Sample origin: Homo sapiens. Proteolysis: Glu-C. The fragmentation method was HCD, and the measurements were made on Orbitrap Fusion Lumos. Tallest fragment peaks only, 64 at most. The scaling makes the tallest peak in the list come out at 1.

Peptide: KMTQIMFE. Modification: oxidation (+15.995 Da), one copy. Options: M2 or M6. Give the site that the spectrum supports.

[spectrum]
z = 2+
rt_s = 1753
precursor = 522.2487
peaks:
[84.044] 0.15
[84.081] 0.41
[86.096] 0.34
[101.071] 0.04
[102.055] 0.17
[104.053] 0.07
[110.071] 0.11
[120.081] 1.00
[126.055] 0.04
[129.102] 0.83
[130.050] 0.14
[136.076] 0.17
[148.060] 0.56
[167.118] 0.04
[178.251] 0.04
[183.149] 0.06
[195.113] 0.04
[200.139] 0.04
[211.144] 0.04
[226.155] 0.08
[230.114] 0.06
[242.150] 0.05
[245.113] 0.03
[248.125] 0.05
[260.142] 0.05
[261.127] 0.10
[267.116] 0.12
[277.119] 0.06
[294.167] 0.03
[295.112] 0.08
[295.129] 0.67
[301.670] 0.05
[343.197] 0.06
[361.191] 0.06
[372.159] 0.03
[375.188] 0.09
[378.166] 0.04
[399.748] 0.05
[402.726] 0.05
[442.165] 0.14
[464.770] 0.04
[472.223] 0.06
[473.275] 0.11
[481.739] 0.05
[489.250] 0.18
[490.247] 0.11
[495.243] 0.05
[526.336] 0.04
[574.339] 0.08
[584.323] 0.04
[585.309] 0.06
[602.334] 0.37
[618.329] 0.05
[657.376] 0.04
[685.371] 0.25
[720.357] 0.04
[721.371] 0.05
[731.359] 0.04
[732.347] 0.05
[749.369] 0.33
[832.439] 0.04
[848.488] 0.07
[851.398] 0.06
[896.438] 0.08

Site assignment: M6 (KMTQIM[Oxidation]FE). The fragment evidence, y_3 at 442.165, b_4 at 489.250 and b_5 at 602.334, agrees with M6 but not with M2.

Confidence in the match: 99%
Fragment ions:
y_1 148.060
y_2 295.129
y_3 442.165
b_2 260.142
b_3 361.191
b_4 489.250
b_5 602.334
b_5(2+) 301.670
b_6 749.369
b_6(2+) 375.188
b_7 896.438
y_1-H2O 130.050
y_2-H2O 277.119
y_3-CH4SO 378.166
y_6-CH4SO 720.357
y_7-CH4SO 851.398
b_4-NH3 472.223
b_5-H2O 584.323
b_5-NH3 585.309
b_6-CH4SO 685.371
b_6-H2O 731.359
b_6-NH3 732.347
b_7-CH4SO 832.439
a_5 574.339
a_6 721.371
precursor-CH4SO(2+) 490.247
int. TQ 230.114
int. QI 242.150
int. IM[Oxidation] 261.127
int. M[Oxidation]F-CO 267.116
int. M[Oxidation]F 295.112
int. TQI 343.197
imm(E-H2O) 84.044
imm(K-NH3) 84.081
imm(L/I) 86.096
imm(Q) 101.071
imm(E) 102.055
imm(M) 104.053
imm(F) 120.081